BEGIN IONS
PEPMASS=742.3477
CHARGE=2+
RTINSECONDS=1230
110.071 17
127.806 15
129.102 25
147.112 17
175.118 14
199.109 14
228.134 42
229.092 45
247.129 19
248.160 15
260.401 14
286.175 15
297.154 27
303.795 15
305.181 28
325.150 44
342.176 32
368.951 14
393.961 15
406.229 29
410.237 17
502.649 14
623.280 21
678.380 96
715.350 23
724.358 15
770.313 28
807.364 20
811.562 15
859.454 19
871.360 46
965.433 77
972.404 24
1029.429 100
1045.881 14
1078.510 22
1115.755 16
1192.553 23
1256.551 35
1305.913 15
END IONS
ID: LNGGLGTTM[Oxidation]GC[Carbamidomethyl]TGTK (confidence 0.99)
Chemical formula: C58H102N18O23S2
Calculated monoisotopic mass: 1482.6807 Da
Precursor error: +0.1 ppm
Intensity explained: 61%
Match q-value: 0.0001
Protein: UTP--glucose-1-phosphate uridylyltransferase (LOC116294383, A0A6P8HYV3)
Protein positions: 108-122
Residues the ladder does not order: L1-N2, G10-C11
Fragment annotation: y(1) = 147.112, y(2) = 248.160, y(3) = 305.181, y(4) = 406.229, y(6) = 623.280, y(7) = 770.313, y(8) = 871.360, y(9) = 972.404, y(10) = 1029.429, y(13) = 1256.551, b(2) = 228.134, b(4) = 342.176, y(1)-H2O = 129.102, y(8)-CH4SO = 807.364, y(10)-CH4SO = 965.433, y(11)-CH4SO = 1078.510, y(13)-CH4SO = 1192.553, b(4)-NH3 = 325.150, internal NGG = 229.092

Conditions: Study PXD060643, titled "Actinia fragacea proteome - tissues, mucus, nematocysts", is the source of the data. The sample was taken from Actinia fragacea. Conditions of this sample: material: nematocysts; extract: SDT buffer protein extract, trypsin digest. Digest: trypsin. For these measurements the instrument was Q Exactive HF.